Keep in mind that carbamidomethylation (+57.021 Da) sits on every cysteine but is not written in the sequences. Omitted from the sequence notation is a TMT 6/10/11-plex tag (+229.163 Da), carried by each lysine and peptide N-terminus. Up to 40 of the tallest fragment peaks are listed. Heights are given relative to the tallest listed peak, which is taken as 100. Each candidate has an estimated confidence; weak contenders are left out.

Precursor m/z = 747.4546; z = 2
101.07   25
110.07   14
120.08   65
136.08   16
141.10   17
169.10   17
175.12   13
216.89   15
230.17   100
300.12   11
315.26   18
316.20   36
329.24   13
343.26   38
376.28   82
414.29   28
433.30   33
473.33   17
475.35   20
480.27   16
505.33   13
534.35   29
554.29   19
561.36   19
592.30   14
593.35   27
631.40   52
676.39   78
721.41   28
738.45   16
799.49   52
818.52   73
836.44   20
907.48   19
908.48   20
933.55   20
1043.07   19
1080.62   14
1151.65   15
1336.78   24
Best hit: LAFN(+0.98)SLLEK [99%]
Mods: deamidation on N4
Formula: C64[13C]8H118N12[15N]2O19
Cleavages seen: 5 of 8
From protein: Pre-mRNA processing factor 40 homolog A (Prpf40a, A0A8I5ZVY5)
Species: Rattus norvegicus
Measured neutral mass: 1492.895 Da
Order not fixed by the main ion series: S5-E8
Identified fragments: 120.08 (Imm-F), 230.17 (whole tag), 315.26 (a1+), 343.26 (b1+), 376.28 (y1+), 414.29 (b2+), 561.36 (b3+), 676.39 (b4+), 738.45 (p-H2O++), 818.52 (y5+), 933.55 (y6+), 1080.62 (y7+), 1151.65 (y8+)

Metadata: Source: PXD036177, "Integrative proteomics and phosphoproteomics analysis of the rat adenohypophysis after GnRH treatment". Taxon: Rattus norvegicus. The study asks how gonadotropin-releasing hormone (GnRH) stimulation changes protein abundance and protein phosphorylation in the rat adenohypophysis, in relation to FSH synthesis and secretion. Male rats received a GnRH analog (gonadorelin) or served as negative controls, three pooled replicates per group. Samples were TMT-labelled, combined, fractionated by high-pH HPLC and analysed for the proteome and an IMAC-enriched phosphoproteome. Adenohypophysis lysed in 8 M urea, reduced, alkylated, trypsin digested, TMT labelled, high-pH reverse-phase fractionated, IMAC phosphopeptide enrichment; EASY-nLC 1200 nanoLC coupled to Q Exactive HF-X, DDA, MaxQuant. Recorded for this sample: material: adenohypophysis; multiplexed conditions: negative control and GnRH (gonadorelin) treated. Digestion was done with trypsin. Acquired with HCD fragmentation.